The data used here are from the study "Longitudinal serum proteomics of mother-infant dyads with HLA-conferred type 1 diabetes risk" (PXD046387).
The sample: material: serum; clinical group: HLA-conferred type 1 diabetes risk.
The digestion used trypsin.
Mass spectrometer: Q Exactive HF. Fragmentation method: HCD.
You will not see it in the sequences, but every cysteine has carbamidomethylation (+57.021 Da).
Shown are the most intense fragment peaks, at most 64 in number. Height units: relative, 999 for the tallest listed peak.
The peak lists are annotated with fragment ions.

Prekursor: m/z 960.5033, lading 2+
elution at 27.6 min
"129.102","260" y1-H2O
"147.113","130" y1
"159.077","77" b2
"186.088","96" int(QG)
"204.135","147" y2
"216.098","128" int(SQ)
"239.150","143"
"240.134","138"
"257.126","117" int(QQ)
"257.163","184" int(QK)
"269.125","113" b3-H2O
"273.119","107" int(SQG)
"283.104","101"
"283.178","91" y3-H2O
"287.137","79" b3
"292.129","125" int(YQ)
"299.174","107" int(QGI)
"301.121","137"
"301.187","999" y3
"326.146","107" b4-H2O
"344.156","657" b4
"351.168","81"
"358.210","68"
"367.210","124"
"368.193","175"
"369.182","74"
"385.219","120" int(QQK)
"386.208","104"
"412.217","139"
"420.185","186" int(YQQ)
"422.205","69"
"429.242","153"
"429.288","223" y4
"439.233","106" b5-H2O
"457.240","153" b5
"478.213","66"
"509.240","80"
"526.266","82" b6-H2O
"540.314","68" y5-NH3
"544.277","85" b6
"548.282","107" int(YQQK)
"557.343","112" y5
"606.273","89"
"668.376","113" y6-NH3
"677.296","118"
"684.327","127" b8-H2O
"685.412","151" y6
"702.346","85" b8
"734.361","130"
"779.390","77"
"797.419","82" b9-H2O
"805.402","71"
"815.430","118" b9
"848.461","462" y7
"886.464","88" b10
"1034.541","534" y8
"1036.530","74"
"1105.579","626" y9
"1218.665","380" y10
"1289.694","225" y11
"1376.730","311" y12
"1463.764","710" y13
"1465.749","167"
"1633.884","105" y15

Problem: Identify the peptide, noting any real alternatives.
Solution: {"ASQGISSALAWYQQKPGK": "99%"}

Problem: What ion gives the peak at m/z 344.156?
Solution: It is b4 at m/z 344.156: the first 4 residues (ASQG), charge 1+.

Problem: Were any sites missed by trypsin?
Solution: Zero missed sites.

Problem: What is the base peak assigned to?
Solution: m/z 301.187 is labelled y3, which refers to the last 3 residues (PGK), charge 1+.